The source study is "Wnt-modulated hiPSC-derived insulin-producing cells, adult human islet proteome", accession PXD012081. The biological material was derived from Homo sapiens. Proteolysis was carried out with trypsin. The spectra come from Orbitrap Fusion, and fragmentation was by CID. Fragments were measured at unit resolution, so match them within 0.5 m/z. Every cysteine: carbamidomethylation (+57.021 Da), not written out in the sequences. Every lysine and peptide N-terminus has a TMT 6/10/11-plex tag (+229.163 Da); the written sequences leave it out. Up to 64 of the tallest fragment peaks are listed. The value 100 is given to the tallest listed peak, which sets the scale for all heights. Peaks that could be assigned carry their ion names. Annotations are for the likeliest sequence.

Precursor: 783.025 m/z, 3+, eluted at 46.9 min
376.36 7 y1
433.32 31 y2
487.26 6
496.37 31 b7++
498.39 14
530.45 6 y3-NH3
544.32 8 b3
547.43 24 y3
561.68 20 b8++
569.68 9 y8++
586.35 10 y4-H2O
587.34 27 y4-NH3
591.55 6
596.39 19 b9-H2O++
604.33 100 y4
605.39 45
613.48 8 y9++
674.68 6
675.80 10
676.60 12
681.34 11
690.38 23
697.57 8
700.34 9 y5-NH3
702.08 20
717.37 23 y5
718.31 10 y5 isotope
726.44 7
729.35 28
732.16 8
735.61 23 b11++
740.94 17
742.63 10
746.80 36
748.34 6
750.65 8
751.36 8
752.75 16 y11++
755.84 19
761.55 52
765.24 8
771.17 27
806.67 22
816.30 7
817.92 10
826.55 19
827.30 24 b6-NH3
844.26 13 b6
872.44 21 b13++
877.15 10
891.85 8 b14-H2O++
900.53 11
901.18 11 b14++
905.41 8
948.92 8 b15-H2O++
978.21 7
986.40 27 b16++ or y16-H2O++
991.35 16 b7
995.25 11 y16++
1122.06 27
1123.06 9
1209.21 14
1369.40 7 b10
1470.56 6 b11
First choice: QGEN(deam)GQM(ox)MSCTCLGNGK
Probability correct: 0.90
Calculated mass: 2346.0478 Da; Explained intensity: 50%; Backbone bonds with an ion: 13 of 16; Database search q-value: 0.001; Protein match: Fibronectin (FN1, P02751); Species: Homo sapiens; Order not shown by the fragments: G2-E3, N4-Q6